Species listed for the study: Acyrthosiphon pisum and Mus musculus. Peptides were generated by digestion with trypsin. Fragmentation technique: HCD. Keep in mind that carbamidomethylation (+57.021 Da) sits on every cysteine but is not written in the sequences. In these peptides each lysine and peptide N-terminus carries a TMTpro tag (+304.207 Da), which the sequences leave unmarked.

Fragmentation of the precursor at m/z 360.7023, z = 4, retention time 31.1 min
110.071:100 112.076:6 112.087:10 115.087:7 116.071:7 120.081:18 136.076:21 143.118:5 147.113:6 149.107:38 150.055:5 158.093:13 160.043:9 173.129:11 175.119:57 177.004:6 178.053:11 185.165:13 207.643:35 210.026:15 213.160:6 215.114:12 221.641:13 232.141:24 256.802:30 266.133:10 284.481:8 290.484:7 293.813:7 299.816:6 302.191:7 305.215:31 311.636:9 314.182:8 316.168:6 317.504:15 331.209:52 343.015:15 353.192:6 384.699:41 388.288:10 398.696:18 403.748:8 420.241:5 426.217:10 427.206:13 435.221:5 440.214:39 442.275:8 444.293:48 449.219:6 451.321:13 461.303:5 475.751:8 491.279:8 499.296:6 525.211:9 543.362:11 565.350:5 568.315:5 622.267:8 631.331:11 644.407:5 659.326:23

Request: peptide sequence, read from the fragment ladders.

The neutral mass calculated from the precursor m/z 360.7023 and charge 4+ is 1438.780 Da.

Stepping through the y ions from the C-terminus, beginning from water plus a proton (19.018):
y1 175.119: +156.101 = R
y2 232.141: +57.022 = G
y3 331.209: +99.068 = V
y4 444.293: +113.084 = L/I
y5 543.362: +99.069 = V
y6 644.407: +101.045 = T
Spacing between the final y ion and MH+: 795.38 = a gap, left open

The b-ion series, read from the N-terminus, with a start of 1.007 (one proton):
b1 442.275: +441.268 = H with the terminal +304.21
b2 499.296: +57.021 = G
b3 659.326: +160.030 = C(+57.02)

Given the precursor mass, the b ion at 659.326 and the y ion at 644.407 break bonds that are 137.06 apart: H

The matching sequence is HGCHTVIVGR, which has a calculated mass of 1438.779 Da. Caveat: nothing in these steps tells L from I.

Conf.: firm
Peak annotations:
110.071  imm(H)
175.119  y1+
331.209  y3+
444.293  y4+
440.214  b5-H2O++
305.215  whole tag
232.141  y2+
659.326  b3+
398.696  b4++
158.093  y1-NH3+
221.641  b1++
185.165  VI-CO internal
215.114  y2-NH3+
631.331  a3+
543.362  y5+
266.133  b4+++
112.087  imm(R-NH3)
442.275  b1+
314.182  y3-NH3+
499.296  b2+
299.816  b5+++
449.219  b5++
213.160  VI internal
644.407  y6+